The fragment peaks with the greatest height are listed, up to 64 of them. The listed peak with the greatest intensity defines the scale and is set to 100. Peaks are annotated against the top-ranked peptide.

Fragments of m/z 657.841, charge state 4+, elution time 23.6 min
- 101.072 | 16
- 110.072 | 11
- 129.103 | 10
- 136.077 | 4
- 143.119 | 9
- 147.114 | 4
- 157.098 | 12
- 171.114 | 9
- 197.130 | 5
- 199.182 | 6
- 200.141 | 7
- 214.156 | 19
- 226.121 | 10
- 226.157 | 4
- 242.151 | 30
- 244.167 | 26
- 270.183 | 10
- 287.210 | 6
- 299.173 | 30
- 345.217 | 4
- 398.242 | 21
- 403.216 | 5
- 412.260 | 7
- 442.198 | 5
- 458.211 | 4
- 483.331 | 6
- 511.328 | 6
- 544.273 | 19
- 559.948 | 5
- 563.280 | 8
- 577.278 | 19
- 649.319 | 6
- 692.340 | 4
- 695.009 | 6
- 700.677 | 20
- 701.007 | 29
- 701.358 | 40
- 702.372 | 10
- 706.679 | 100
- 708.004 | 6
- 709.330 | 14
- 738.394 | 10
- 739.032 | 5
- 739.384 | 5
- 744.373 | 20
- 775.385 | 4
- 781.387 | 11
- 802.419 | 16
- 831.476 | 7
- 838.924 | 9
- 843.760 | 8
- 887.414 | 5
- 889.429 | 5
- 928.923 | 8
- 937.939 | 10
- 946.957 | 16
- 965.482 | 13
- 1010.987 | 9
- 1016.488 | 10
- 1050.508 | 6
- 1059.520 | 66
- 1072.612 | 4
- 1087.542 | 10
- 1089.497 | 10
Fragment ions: 147.114 [y1], 244.167 [y2], 345.217 [y3], 802.419 [y8], 965.482 [y9], 838.924 [y15^2], 946.957 [y17^2], 1010.987 [y18^2], 1059.520 [y19^2], 706.679 [y19^3], 744.373 [y20^3], 843.760 [y23^3], 157.098 [b2], 270.183 [b3], 398.242 [b4], 511.328 [b5], 226.157 [y2-H2O], 1050.508 [y19-H2O^2], 129.103 [a2], 483.331 [a5], 143.119 [int GL-CO], 171.114 [int GL], 214.156 [int LQ-CO], 226.121 [int PQ], 242.151 [int LQ], 299.173 [int GLQ], 412.260 [int GLQI], 442.198 [int PQTD], 458.211 [int PGMAT], 101.072 [imm(Q)], 110.072 [imm(H)], 136.077 [imm(Y)]
Match: VGLQIPQTDSRYPAHYTPGMATPK
ID confidence: 99%
Modified residues: none
Calculated monoisotopic mass: 2627.3166 Da
Intensity explained: 62%
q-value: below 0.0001
Observed mass: 2627.335 Da

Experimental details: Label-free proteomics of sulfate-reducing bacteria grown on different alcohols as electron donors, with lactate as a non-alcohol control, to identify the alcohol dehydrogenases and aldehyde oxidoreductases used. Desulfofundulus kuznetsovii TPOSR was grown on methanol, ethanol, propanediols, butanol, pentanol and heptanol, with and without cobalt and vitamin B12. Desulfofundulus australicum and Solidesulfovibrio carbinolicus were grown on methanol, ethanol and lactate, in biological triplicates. Sample conditions: material: cells; genotype: wild type; treatment: electron donor: ethanol; dose: 20 mM; medium: sulfate basal medium with cobalt and vitamin B12; time: mid-exponential phase. Protein cleavage by trypsin. Instrument = Orbitrap Exploris 480; fragmentation = HCD.